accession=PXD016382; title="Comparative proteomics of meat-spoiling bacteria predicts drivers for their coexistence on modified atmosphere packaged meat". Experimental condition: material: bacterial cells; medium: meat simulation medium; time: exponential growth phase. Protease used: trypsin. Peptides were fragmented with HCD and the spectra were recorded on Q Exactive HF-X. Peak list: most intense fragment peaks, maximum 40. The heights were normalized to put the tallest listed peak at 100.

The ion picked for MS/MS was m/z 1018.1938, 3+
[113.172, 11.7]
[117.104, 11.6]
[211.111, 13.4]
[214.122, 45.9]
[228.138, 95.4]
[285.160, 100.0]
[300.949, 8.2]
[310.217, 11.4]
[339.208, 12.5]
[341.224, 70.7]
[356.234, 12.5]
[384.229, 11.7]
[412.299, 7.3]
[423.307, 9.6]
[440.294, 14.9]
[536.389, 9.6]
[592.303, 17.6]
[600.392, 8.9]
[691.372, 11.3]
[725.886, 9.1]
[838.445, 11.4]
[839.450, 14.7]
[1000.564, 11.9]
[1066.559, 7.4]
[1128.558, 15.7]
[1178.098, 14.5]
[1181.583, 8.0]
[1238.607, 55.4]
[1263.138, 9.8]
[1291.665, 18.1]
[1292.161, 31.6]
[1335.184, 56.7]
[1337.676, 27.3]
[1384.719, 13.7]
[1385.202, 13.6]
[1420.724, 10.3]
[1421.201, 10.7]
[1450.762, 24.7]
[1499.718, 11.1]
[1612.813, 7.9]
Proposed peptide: VNAVSGGLVETEALDHFPNREELLEDAK
Probability: 90%
Modifications: none
Formula: C132H210N36O47
Error: +14.6 ppm
Intensity explained: 49%
Order not fixed by the main ion series: V1-N2, G7-L8, E10-K28
Marked peaks:
[113.172, 11.7] ?
[117.104, 11.6] ?
[211.111, 13.4] ?
[214.122, 45.9] b(2)
[228.138, 95.4] int(GGL)
[285.160, 100.0] b(3)
[300.949, 8.2] ?
[310.217, 11.4] ?
[339.208, 12.5] ?
[341.224, 70.7] ?
[356.234, 12.5] a(4)
[384.229, 11.7] b(4)
[412.299, 7.3] ?
[423.307, 9.6] ?
[440.294, 14.9] ?
[536.389, 9.6] ?
[592.303, 17.6] ?
[600.392, 8.9] ?
[691.372, 11.3] ?
[725.886, 9.1] ?
[838.445, 11.4] ?
[839.450, 14.7] ?
[1000.564, 11.9] ?
[1066.559, 7.4] ?
[1128.558, 15.7] y(19)²⁺
[1178.098, 14.5] y(20)²⁺
[1181.583, 8.0] ?
[1238.607, 55.4] ?
[1263.138, 9.8] y(22)²⁺
[1291.665, 18.1] y(23)²⁺
[1292.161, 31.6] y(23)²⁺ isotope
[1335.184, 56.7] y(24)²⁺
[1337.676, 27.3] ?
[1384.719, 13.7] y(25)²⁺
[1385.202, 13.6] ?
[1420.724, 10.3] ?
[1421.201, 10.7] ?
[1450.762, 24.7] ?
[1499.718, 11.1] ?
[1612.813, 7.9] ?